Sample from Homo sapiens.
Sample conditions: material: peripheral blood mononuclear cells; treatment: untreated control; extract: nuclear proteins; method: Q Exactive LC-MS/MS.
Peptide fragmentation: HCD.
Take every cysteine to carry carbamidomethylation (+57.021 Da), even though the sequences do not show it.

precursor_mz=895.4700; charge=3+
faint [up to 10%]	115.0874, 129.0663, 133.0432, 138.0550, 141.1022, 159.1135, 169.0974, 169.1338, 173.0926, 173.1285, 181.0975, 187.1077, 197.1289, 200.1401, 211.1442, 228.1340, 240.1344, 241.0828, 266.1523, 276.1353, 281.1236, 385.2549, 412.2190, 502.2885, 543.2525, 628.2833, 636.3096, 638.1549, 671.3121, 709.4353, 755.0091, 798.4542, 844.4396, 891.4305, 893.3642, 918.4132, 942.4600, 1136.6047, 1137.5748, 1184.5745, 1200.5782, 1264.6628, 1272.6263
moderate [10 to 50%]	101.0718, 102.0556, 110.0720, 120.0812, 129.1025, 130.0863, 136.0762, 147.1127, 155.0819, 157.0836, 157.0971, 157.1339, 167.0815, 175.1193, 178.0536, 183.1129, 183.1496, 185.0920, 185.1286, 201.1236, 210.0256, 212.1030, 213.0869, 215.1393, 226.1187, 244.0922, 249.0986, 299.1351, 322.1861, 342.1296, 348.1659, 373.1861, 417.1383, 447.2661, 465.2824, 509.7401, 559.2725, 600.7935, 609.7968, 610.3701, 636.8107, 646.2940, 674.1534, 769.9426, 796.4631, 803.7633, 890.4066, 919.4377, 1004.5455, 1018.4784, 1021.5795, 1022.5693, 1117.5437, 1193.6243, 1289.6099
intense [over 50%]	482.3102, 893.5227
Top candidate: EHVPNSPFQVTALAGDQPSVQPPLR (confidence 0.90)
Molecular formula: C119H186N34O37
Calculated monoisotopic mass: 2683.3718 Da
Cleavages seen: 11 of 24
Protein match: Filamin-A (FLNA, P21333)
Taxon: Homo sapiens
Order not fixed by the main ion series: E1-L13, P23-L24
Peaks accounted for: 175.1193 is y1, 385.2549 is y3, 482.3102 is y4, 610.3701 is y5, 709.4353 is y6, 796.4631 is y7, 893.5227 is y8, 447.2661 is y8++, 1021.5795 is y9, 1136.6047 is y10, 1193.6243 is y11, 1264.6628 is y12, 465.2824 is y4-NH3, 1004.5455 is y9-NH3, 502.2885 is y9-H2O++, 249.0986 is b2-H2O, 348.1659 is b3-H2O, 646.2940 is b6-H2O, 890.4066 is b8-H2O, 1018.4784 is b9-H2O, 509.7401 is b9-H2O++, 1117.5437 is b10-H2O, 609.7968 is b11-H2O++, 1289.6099 is b12-H2O, 102.0556 is a1, 129.0663 is internal AG, 155.0819 is internal TA-H2O, 157.0971 is internal SP-CO, 157.1339 is internal AL-CO, 159.1135 is internal SV-CO, 167.0815 is internal SP-H2O, 169.0974 is internal SV-H2O, 169.1338 is internal VP-CO, 173.0926 is internal TA, 173.1285 is internal VT-CO, 183.1129 is internal VT-H2O, 183.1496 is internal PL-CO, 185.0920 is internal SP, 185.1286 is internal AL, 187.1077 is internal SV, 197.1289 is internal VP, 200.1401 is internal QV-CO, 201.1236 is internal VT, 211.1442 is internal PL, 212.1030 is internal PN, 226.1187 is internal QP, 228.1340 is internal QV, 244.0922 is internal DQ, 276.1353 is internal FQ, 281.1236 is internal PNS-H2O, 299.1351 is internal PNS, 373.1861 is internal PFQ, 412.2190 is internal QPSV, 543.2525 is internal PNSPF, 671.3121 is internal PNSPFQ, 101.0718 is Q immonium, 110.0720 is H immonium, 120.0812 is F immonium